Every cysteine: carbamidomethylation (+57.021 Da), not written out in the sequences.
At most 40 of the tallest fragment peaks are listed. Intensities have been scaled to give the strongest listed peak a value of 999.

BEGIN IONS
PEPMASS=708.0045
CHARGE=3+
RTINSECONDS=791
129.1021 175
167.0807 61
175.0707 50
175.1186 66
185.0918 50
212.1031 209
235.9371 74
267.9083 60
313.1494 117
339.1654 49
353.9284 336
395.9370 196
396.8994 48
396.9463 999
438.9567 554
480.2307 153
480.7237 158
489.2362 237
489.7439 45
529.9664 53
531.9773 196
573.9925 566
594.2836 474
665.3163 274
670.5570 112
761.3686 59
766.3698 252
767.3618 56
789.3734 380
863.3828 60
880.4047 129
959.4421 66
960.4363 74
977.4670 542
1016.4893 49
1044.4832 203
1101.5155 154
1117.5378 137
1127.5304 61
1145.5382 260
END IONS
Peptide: DSTSRELPSATPNTAGSSSTR
Confidence in the match: 90%
Modifications: none | Molecular formula: C83H140N28O37 | Theoretical neutral mass: 2120.9934 Da | Precursor mass error: -0.8 ppm | Share of listed intensity explained: 50% | Protein match: Protein MENT (MENT, Q9BUN1) | Position in protein: 118-138 | Taxon: Homo sapiens | Order taken from the database: D1-L7, P8-A10, G16-T20
Fragment assignments: y10 977.4670, y6 594.2836, b7 789.3734, y7 665.3163, b11 1145.5382, y8 766.3698, y10++ 489.2362, internal PN 212.1031, b10 1044.4832, y10-NH3++ 480.7237, y10-H2O++ 480.2307, y9 880.4047, internal TPN 313.1494, y10-NH3 960.4363, y1 175.1186, y10-H2O 959.4421, b11-H2O 1127.5304, internal PS-H2O 167.0807, y9-NH3 863.3828, internal PS 185.0918, a2 175.0707

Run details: Sample species: Homo sapiens. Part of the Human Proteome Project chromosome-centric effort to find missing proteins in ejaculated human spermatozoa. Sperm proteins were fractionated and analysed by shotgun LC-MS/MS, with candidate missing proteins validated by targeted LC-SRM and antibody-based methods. Sample details: material: ejaculated spermatozoa. Proteins were digested with trypsin. Fragmentation used: HCD.